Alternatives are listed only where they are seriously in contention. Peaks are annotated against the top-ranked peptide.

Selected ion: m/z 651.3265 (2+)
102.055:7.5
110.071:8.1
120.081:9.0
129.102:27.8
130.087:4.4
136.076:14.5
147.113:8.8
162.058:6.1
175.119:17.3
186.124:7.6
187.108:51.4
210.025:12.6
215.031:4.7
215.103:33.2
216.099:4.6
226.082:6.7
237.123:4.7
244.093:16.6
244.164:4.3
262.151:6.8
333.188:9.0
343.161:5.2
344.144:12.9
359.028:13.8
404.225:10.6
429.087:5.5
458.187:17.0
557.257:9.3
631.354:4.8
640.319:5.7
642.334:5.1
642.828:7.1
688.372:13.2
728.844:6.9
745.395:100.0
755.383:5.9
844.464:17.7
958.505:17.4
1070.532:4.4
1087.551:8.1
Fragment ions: 175.119 y1 +R | 262.151 y2 +S | 333.188 y3 +A | 404.225 y4 +A | 631.354 y6 +NL | 688.372 y7 +G | 745.395 y8 +G | 844.464 y9 +V | 958.505 y10 +N | 1087.551 y11 +E | 215.103 b2 +DV | 344.144 b3 +E | 458.187 b4 +N | 557.257 b5 +V | 1070.532 y11-NH3 | 187.108 a2 | 216.099 int EN-CO | 226.082 int EN-H2O | 244.093 int EN | 343.161 int VEN | 102.055 immonium E
Hits: {"DVENVGGNLAASR": "99%"}
PTMs: none
Formula: C52H88N18O21
Theoretical neutral mass: 1300.6371 Da
Matched intensity: 70%
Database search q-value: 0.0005
Source protein: Mitochondrial Processing Peptidase alpha subunit (MPP, D8LCU2)
Location: 119-131
Measured neutral mass: 1300.638 Da
Specificity: one end was not made by the enzyme
Order taken from the database: D1-V2, N8-L9

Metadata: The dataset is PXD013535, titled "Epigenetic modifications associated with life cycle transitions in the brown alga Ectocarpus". Taxonomy: Ectocarpus siliculosus. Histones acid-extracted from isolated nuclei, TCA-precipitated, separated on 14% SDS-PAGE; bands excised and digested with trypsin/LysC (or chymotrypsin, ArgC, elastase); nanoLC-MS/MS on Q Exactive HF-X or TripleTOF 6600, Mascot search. Sample conditions: strain: Ec32; material: histones from isolated nuclei; extract: acid-extracted histones, SDS-PAGE gel band, protease digest. Digestion: trypsin. Acquired on Q Exactive HF-X with HCD.